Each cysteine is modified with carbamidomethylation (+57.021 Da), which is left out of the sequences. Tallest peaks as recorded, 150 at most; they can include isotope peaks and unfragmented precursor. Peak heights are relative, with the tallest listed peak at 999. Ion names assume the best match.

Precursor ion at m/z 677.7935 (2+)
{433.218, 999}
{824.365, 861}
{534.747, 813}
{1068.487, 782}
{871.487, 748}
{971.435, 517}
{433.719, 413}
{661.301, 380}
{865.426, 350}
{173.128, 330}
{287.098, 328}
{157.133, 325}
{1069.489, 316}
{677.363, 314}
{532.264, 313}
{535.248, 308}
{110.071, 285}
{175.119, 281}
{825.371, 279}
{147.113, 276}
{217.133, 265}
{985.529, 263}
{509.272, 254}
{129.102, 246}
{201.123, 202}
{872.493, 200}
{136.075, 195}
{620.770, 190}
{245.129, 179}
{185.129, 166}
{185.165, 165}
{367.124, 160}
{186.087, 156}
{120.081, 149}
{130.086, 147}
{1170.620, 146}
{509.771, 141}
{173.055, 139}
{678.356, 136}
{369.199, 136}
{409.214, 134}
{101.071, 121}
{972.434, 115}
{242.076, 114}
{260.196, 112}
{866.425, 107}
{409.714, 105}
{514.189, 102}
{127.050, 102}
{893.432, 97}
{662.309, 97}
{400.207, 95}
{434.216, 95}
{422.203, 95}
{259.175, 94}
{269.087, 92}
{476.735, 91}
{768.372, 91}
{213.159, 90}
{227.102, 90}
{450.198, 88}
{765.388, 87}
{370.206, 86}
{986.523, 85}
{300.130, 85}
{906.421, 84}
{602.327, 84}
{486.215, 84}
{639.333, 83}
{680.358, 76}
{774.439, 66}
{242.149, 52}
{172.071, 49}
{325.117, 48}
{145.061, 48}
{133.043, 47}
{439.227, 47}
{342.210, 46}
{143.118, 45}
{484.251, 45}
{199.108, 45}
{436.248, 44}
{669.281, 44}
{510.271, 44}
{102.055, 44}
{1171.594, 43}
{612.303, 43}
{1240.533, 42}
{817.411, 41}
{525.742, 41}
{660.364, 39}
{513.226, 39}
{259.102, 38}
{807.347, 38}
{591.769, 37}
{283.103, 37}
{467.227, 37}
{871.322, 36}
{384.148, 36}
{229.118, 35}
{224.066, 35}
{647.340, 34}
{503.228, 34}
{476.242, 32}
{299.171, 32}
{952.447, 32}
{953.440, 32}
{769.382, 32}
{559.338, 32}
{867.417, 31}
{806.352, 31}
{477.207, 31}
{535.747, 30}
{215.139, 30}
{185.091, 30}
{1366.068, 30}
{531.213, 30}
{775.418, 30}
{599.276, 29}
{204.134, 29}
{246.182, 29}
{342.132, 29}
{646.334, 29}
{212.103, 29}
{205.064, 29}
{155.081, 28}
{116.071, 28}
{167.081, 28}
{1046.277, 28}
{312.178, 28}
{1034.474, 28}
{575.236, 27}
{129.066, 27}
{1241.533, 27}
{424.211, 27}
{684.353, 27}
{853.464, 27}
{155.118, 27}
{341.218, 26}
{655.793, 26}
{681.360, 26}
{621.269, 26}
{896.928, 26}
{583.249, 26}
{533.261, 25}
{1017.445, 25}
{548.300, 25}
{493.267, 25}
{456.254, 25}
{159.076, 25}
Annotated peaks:
  175.119 y1
  312.178 y2
  369.199 y3
  532.264 y4
  661.301 y5
  824.365 y6
  971.435 y7
  486.215 y7²⁺
  1068.487 y8
  534.747 y8²⁺
  1240.533 y10
  620.770 y10²⁺
  172.071 b2
  287.098 b3
  384.148 b4
  531.213 b5
  806.352 y6-H2O
  807.347 y6-NH3
  525.742 y8-H2O²⁺
  583.249 y9-H2O²⁺
  269.087 b3-H2O
  367.124 b4-NH3
  514.189 b5-NH3
  259.102 a3
  669.281 parent-NH3²⁺
  145.061 internal-GN(deam)-CO
  173.055 internal-GN(deam)
  217.133 internal-PF-CO
  245.129 internal-PF
  102.055 immonium E
  110.071 immonium H
  120.081 immonium F
  136.075 immonium Y
  535.248 y8²⁺ M+1
  535.747 y8²⁺ M+2
  621.269 y10²⁺ M+1
  662.309 y5 M+1
  825.371 y6 M+1
  972.434 y7 M+1
  1069.489 y8 M+1
  1241.533 y10 M+1
Best hit: NGN(deam)PFYEYGHR [50%]; or N(deam)GNPFYEYGHR [50%]
Protein match: Galectin-4 (LGALS4, P56470)

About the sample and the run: The sample material stems from Homo sapiens. Fragmentation was carried out by HCD.